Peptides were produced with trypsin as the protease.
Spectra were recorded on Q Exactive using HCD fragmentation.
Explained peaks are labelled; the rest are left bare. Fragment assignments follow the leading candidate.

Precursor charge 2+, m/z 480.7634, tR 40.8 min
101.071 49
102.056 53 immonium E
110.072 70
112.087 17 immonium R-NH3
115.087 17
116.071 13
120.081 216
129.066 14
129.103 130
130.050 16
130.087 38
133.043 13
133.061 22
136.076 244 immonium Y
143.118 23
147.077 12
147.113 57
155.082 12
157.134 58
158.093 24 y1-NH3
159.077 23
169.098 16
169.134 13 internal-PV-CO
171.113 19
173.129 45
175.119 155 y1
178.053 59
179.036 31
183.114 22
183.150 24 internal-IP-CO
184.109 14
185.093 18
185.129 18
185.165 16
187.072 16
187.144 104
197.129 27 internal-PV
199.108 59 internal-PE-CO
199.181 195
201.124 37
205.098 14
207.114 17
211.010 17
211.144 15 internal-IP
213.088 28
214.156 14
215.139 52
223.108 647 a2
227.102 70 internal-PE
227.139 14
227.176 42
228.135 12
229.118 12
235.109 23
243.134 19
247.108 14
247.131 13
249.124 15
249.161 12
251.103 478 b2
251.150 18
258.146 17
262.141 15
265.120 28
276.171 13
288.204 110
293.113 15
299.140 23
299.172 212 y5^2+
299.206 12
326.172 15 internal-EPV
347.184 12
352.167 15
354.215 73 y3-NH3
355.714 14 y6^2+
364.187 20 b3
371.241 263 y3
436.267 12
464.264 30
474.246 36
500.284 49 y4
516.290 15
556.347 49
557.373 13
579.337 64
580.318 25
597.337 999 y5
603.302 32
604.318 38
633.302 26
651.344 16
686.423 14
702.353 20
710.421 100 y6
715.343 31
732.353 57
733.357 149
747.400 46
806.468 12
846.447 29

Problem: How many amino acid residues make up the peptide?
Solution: Residues: 8.

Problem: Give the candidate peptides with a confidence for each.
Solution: SYIPEPVR
Match confidence: 98%

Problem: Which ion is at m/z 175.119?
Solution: The peak at m/z 175.119 belongs to y1, i.e. the last residue (R), charge 1+.

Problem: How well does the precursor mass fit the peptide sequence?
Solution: By calculation the m/z is 480.7611, which means an error of +4.8 ppm.

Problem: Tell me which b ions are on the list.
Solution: b2 and b3.